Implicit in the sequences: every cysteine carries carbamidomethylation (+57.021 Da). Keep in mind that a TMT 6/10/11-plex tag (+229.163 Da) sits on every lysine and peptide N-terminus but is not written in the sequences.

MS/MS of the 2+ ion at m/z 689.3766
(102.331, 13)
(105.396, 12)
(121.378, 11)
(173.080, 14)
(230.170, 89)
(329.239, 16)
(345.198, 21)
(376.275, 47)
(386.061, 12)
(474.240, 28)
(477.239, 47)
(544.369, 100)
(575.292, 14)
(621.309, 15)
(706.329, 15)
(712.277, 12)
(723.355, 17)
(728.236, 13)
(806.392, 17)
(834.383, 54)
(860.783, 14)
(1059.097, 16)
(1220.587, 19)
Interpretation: DETMQPAK - 0.99
Chemical formula: C53[13C]8H102N12[15N]2O19S | Error: +0.8 ppm | Share of listed intensity explained: 62% | Backbone bonds with an ion: 6 of 7 | From protein: Serine/threonine-protein kinase 4 (STK4, Q13043) | Precursor neutral mass: 1376.739 Da | Residues the ladder does not order: P6-A7
Matched peaks: 230.170 whole tag, 345.198 b1, 376.275 y1, 474.240 b2, 544.369 y3, 575.292 b3, 706.329 b4, 806.392 a5, 834.383 b5

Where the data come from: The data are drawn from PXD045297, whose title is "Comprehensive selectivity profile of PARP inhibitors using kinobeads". Origin (species): Homo sapiens. Conditions of this sample: material: lysate mix of HEK293, K-562, HepG2 cells and placenta; method: kinobeads pull-down, TMT labelled. The digesting enzyme was trypsin.